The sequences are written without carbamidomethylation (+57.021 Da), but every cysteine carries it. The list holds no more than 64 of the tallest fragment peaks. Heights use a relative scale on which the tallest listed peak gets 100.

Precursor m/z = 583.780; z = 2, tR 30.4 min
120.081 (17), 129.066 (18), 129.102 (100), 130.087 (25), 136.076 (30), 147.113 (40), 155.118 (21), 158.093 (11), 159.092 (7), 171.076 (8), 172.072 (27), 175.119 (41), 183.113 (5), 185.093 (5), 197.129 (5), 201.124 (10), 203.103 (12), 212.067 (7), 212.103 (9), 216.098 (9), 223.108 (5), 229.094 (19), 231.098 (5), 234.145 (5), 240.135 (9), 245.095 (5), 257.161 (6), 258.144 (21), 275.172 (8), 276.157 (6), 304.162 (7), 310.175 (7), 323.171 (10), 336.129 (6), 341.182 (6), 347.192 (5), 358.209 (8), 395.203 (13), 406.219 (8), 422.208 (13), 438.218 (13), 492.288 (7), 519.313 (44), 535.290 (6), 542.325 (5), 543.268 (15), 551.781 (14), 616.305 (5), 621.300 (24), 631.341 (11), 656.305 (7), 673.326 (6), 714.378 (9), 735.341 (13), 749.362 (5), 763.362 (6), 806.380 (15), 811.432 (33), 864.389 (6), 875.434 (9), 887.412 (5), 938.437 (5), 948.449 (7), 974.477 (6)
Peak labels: 120.081 immonium F, 129.102 y1-H2O, 130.087 y1-NH3, 147.113 y1, 155.118 b1, 258.144 y2-H2O, 276.157 y2, 323.171 b3-NH3, 347.192 y3, 551.781 precursor-CH4SO²⁺, 616.305 b5, 656.305 b6-NH3, 673.326 b6, 763.362 y7-CH4SO
Interpretation: (+26)-KGQFEGM(ox)AEK
Reliability: 0.85
Calculated mass: 1165.5438 Da | Backbone bonds with an ion: 6 of 9 | From protein: glutamate formimidoyltransferase (TDE_0296, Q73QZ7) | Protein's organism: Treponema denticola | Order not shown by the fragments: G2-E5

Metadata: The sample material stems from Treponema denticola ATCC 35405. The sample: strain: ATCC 35405. Cleaved with trypsin. Tandem mass spectra were obtained on Q Exactive by means of HCD fragmentation.